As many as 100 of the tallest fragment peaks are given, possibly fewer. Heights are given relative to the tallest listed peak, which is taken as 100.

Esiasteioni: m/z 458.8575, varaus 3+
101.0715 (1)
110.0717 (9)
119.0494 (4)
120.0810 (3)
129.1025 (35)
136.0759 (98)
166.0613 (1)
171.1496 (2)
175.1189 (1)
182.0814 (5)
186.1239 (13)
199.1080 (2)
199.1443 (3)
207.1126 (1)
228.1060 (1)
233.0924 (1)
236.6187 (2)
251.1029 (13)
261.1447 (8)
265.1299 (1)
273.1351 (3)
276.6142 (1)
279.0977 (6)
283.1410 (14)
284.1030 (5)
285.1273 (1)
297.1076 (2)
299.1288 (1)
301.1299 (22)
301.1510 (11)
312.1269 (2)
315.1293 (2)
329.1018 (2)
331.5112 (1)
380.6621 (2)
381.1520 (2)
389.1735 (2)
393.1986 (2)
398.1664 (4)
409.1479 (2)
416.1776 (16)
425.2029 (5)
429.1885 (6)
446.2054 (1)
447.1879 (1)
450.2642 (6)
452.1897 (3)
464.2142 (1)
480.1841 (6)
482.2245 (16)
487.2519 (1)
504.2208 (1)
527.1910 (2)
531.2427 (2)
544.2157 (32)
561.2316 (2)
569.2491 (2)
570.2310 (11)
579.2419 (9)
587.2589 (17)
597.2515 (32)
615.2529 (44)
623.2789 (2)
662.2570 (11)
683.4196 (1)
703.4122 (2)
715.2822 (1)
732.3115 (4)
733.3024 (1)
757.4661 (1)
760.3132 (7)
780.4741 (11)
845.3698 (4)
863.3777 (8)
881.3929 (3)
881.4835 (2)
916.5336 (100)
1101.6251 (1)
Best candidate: HDQYAYDGKDY 0.99
PTMs: none
Monoisotopic mass: 1373.5524 Da
Precursor mass error: -1.3 ppm
Explained intensity: 49%
Bond coverage: 8 of 10
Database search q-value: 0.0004
Protein: HLA class I histocompatibility antigen, B alpha chain (HLA-B, P01889)
Organism: Homo sapiens
Precursor neutral mass: 1373.551 Da
Order not shown by the fragments: H1-Q3
Explained peaks: 101.07 = Imm-Q, 110.07 = Imm-H, 136.08 = Imm-Y, 182.08 = y1, 186.12 = int(GK), 279.10 = y2-18, 297.11 = y2, 299.13 = y5^2+, 301.15 = int(DGK), 380.66 = y6^2+, 381.15 = b3, 416.18 = y7^2+, 425.20 = y3, 464.21 = y4-18, 482.22 = y4, 527.19 = b4-17, 544.22 = b4, 579.24 = y5-18, 587.26 = a5, 597.25 = y5, 615.25 = b5, 760.31 = y6

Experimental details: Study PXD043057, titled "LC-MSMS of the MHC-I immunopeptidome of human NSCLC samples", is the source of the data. The biological material was derived from Homo sapiens. The sample: material: lung tumor tissue; clinical group: non-small cell lung carcinoma; extract: MHC class I immunoprecipitation (W6/32), eluted peptides. Digestion enzyme: none used. For these measurements the instrument was orbitrap.